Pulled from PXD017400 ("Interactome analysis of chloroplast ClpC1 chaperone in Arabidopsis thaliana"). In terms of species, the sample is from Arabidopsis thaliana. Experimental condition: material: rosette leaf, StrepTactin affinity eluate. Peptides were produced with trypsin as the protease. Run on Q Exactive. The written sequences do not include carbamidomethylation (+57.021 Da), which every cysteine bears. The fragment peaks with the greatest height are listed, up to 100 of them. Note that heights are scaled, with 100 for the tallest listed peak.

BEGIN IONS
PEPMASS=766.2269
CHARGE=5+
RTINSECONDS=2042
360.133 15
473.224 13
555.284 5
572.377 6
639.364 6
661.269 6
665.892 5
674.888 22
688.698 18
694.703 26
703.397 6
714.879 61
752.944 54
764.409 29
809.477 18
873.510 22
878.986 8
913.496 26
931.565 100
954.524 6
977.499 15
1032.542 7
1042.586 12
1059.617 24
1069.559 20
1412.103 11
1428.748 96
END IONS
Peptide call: LFIVHAKPNAVSAVGLAGPGTAEVVPYVDADLKHTAAK
Match confidence: uncertain, 60%
Next best: anything else [uncertain, 40%]
Measured neutral mass: 3826.098 Da
Peak assignments: y9 = 954.524 | y10 +D = 1069.559 | y13 +PYV = 1428.748 | y13++ = 714.879 | y14++ +V = 764.409 | y20+++ = 694.703 | b12++ = 639.364 | b13++ +A = 674.888 | b15++ +VG = 752.944 | b16++ +L = 809.477 | b18++ +AG = 873.510 | y20-H2O++ = 1032.542 | b13-H2O++ = 665.892